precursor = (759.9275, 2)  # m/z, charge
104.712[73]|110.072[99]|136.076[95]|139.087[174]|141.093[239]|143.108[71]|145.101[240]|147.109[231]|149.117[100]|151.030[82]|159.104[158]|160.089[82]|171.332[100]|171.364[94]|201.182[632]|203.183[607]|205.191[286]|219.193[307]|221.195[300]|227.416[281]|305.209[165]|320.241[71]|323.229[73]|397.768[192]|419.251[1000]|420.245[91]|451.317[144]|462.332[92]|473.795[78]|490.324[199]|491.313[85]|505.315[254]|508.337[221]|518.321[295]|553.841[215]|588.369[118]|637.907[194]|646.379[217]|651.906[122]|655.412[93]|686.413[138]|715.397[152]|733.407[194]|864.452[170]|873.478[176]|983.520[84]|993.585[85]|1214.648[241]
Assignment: [iTRAQ8plex]-NVQSMFGK[iTRAQ8plex]
Assignment confidence: 99%
Modified residues: an iTRAQ 8-plex tag on the N-terminus and an iTRAQ 8-plex tag on K8 | Monoisotopic mass: 1517.8486 Da | Precursor mass error: -5.3 ppm | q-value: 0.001 | Order not fixed by the main ion series: none
Fragment annotation:
* 305.209 = whole tag
* 419.251 = b(1)
* 451.317 = y(1)
* 490.324 = a(2)
* 491.313 = y(2)-NH3
* 508.337 = y(2)
* 518.321 = b(2)
* 646.379 = b(3)
* 655.412 = y(3)
* 715.397 = b(4)-H2O
* 733.407 = b(4)
* 864.452 = b(5)
* 873.478 = y(5)
* 983.520 = y(6)-H2O

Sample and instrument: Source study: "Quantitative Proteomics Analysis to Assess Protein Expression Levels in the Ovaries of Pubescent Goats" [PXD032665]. Taxon: Capra hircus. The sample: strain: Anhui white goat; material: ovary; itraq mix: prepubertal and pubertal ovaries. The protein sample was treated with trypsin for digestion. What were the spectra measured on? Q Exactive HF.